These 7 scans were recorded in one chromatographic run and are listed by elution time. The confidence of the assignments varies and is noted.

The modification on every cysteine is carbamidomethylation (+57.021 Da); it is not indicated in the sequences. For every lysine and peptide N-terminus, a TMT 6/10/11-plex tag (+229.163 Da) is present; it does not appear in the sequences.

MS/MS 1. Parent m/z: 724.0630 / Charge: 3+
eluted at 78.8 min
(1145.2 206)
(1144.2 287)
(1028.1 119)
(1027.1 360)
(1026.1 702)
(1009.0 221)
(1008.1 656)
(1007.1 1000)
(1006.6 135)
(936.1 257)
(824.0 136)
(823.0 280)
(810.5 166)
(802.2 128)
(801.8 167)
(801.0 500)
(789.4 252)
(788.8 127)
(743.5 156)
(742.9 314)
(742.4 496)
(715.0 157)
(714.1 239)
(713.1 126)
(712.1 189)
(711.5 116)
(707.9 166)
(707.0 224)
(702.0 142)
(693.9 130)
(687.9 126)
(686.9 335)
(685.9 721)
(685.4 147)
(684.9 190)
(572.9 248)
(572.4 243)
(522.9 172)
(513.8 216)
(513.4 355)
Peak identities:
ion	m/z
y2 +FK	522.9
y3 +Y	685.9
y4 +N[Deamidated]	801.0
y6 +PQ	1026.1
y6^2	513.4
b5	823.0
b6 +L	936.1
b7 +A	1007.1
b8 +H	1144.2
b8^2	572.4
b10^2 +PQ	684.9
b11^2 +N[Deamidated]	742.4
y3 M+1	686.9
b7 M+1	1008.1
y6 M+1	1027.1
b8 M+1	1145.2
Rank 1: AFFEVLAHPQN[Deamidated]YFK
Est. probability: 0.90

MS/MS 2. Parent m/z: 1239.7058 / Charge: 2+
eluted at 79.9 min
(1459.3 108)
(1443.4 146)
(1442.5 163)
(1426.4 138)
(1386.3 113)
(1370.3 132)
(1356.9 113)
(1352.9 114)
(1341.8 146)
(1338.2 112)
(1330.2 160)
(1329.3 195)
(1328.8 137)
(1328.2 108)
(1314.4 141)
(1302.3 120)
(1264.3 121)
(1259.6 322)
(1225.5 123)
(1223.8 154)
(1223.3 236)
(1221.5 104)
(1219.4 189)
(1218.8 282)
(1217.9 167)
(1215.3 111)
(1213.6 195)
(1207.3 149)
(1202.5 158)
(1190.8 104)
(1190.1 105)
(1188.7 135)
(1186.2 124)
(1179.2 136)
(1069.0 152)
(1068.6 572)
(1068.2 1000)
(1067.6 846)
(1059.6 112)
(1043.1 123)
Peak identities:
ion	m/z
y21^2	1068.2
b10-NH3	1218.8
Rank 1: LPPSALQVLSAQGTQALQAAQR via the M+1 peak
Est. probability: 0.40
Competing matches: ALKTYNMLCFGIYRLR via the M+1 peak (0.10); PSALPSKLRQQFSCPFR via the M+1 peak (0.05)
More than one sequence is compatible with the scan.

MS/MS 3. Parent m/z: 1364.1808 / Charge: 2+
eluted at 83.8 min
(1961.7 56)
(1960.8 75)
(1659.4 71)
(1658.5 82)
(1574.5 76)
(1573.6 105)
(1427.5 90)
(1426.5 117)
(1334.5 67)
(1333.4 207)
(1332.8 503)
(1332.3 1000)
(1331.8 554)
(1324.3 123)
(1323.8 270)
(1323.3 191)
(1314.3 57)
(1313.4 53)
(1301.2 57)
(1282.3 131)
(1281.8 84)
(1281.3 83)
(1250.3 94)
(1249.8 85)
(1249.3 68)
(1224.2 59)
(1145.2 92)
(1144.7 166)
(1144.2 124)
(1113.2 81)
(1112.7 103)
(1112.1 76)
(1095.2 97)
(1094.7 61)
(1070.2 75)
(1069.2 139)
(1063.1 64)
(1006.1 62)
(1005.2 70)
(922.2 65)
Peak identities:
ion	m/z
y10	1301.2
y13 +PFL	1658.5
b4	922.2
b5 +M[Oxidation]	1069.2
b7 +PF	1313.4
b8 +L	1426.5
b9 +F	1573.6
b12 +CNI	1960.8
b5 M+1	1070.2
b8 M+1	1427.5
b9 M+1	1574.5
y13 M+1	1659.4
b12 M+1	1961.7
Rank 1: KFSTM[Oxidation]PFLFCNINNVCNF
Est. probability: 0.90

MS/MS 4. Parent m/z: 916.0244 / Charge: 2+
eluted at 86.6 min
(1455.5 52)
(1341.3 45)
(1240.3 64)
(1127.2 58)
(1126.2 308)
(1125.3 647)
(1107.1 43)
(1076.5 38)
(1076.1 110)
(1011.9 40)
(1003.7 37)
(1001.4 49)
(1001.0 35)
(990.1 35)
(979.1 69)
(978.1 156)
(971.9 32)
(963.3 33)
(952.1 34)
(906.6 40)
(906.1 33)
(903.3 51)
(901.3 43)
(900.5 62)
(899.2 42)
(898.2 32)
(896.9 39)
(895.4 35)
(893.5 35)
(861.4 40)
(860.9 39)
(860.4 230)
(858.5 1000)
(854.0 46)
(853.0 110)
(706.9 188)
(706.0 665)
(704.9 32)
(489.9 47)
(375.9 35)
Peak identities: none made
Rank 1: no reliable match

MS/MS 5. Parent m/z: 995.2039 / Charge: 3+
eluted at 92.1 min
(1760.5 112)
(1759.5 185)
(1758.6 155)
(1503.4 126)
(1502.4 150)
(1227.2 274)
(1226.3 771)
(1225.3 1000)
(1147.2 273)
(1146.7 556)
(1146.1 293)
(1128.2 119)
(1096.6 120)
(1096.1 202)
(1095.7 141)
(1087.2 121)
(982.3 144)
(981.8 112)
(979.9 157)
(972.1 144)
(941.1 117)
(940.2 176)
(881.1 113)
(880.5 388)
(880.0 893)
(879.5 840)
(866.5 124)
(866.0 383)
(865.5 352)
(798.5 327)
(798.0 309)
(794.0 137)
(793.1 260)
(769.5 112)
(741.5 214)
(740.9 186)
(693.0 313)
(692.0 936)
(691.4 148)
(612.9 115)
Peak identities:
ion	m/z
y6	692.0
y7 +T	793.1
y8 +F	940.2
y10 +ST	1128.2
y11 +P	1225.3
y11^2	612.9
y14 +GGY	1502.4
b9^2	691.4
b10^2 +V	741.5
b11^2 +G	769.5
b12^2 +G	798.5
b13 +Y	1758.6
b13^2	880.0
b15^2 +PS	972.1
b17^2 +TF	1096.1
b18^2 +T	1146.7
b17-NH3^2 or b17-H2O^2	1087.2
y6 M+1	693.0
y7 M+1	794.0
y8 M+1	941.1
y11 M+1	1226.3
y14 M+1	1503.4
b13 M+1	1759.5
Rank 1: LRPDDFVFYVGGYPSTFTPPPLLR
Est. probability: 0.90

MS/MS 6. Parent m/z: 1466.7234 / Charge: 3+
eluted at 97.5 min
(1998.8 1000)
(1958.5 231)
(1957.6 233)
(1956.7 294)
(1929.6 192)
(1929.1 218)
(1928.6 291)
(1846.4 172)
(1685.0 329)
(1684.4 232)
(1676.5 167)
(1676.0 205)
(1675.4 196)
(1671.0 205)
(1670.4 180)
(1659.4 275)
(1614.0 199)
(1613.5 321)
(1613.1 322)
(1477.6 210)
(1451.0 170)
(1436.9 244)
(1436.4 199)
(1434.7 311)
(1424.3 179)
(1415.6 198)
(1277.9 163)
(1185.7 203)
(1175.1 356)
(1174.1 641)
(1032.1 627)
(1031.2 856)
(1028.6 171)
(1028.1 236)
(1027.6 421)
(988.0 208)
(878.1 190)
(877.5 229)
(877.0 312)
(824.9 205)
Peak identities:
ion	m/z
y7	1031.2
y11^2	877.0
y14^2 +VSD	1027.6
y19^2	1277.9
y24^2	1613.1
y25^2 +N[Deamidated]	1670.4
b5	824.9
b6 +Y	988.0
b8 +AN[Deamidated]	1174.1
b10 +SY	1424.3
b25^2	1684.4
y17^2 or y27-H2O^3	1185.7
b25-NH3^2 or b25-H2O^2	1675.4
y7 M+1	1032.1
b8 M+1	1175.1
Rank 1: GTCNYYAN[Deamidated]SYSFWLATVDVSDMFSKPQSETLK
Est. probability: 0.80

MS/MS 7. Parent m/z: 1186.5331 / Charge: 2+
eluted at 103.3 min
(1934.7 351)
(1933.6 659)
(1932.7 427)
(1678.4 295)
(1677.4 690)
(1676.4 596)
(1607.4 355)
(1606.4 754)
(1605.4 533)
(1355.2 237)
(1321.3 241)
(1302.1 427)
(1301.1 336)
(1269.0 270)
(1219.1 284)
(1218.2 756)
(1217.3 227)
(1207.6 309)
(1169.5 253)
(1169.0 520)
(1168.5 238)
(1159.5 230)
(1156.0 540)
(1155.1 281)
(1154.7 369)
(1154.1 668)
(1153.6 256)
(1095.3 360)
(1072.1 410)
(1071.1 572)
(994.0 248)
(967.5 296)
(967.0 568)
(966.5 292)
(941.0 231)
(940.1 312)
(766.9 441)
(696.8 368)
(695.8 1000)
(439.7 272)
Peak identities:
ion	m/z
y3 +CNF	439.7
y6 +NNV	766.9
y8 +NI	994.0
y9 +C	1154.1
y10 +F	1301.1
y13 +PFM	1676.4
b6	940.1
b7 +M	1071.1
b8 +F	1218.2
b11 +CNI	1605.4
b14 +NNV	1932.7
b6 M+1	941.0
b7 M+1	1072.1
b8 M+1	1219.1
y13 M+1	1677.4
Rank 1: FSTMPFMFCNINNVCNF
Est. probability: 0.85

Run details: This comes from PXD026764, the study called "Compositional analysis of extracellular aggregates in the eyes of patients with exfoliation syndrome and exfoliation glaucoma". Sampled organism(s): Homo sapiens. Capsules decellularized, lysed in SDS, S-trap trypsin digestion, TMT 11-plex labeling, pH 9 reversed-phase step elution by ACN percentage, then low-pH C18 nanoLC on Orbitrap Fusion with MS3 reporter detection. Conditions of this sample: material: lens capsule; fraction: 40% acetonitrile elution step. Protein digestion was performed with trypsin. The fragmentation method was CID, and the measurements were made on Orbitrap Fusion. MS2 resolution: low (0.5 m/z tolerance).